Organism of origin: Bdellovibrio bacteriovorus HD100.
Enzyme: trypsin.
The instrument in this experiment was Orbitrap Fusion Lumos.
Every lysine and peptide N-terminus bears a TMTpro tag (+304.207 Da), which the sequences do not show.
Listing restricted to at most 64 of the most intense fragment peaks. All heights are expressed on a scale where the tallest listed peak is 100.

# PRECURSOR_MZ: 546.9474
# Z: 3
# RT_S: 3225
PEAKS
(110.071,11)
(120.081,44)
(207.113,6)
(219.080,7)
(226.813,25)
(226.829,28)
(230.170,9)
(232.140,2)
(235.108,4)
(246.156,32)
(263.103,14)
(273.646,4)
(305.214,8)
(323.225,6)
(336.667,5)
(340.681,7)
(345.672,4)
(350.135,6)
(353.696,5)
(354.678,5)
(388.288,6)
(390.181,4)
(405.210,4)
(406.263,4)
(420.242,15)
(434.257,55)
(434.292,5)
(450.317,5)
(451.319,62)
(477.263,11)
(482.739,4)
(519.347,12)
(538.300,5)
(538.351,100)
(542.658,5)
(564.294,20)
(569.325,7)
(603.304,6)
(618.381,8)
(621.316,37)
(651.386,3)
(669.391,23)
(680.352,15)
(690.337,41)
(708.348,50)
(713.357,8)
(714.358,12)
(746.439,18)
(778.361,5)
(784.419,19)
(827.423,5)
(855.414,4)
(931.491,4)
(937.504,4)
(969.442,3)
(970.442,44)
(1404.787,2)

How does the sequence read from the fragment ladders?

Neutral mass 1637.820 Da (precursor m/z 546.9474, 3+).

From a start of water plus a proton (19.018), the y ions read from the C-terminal end:
y1 451.319: +432.301 = K(+304.21)
y2 538.351: +87.032 = S
y3 669.391: +131.040 = M
y4 784.419: +115.028 = D
y5 931.491: +147.072 = F
Interval from the last y ion to the full peptide (MH+): 707.34 = an unresolved gap

b series from the N-terminal end, starting value H+ (1.007):
b1 420.242: +419.235 = D with the terminal +304.21
b2 477.263: +57.021 = G
b3 564.294: +87.031 = S
b4 621.316: +57.022 = G
b5 708.348: +87.032 = S
b6 855.414: +147.066 = F
b7 970.442: +115.028 = D
From the last b ion to the whole peptide (MH+, less water): 650.38 = an unresolved gap

The assignment is DGSGSFDMSK, and calculation gives its mass as 1637.822 Da.

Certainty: 0.99
Marked peaks:
imm(F) 120.081
int(SF-CO) 207.113
int(MS) 219.080
int(SF) 235.108
int(FD) 263.103
cleaved tag 305.214
int(SFD) 350.135
b1 420.242
y1-NH3 434.292
y1 451.319
b2 477.263
y2 538.351
b3 564.294
b4-H2O 603.304
b4 621.316
y3-H2O 651.386
y3 669.391
a5 680.352
b5-H2O 690.337
b5 708.348
y4 784.419
a6 827.423
b6 855.414
y5 931.491
b7 970.442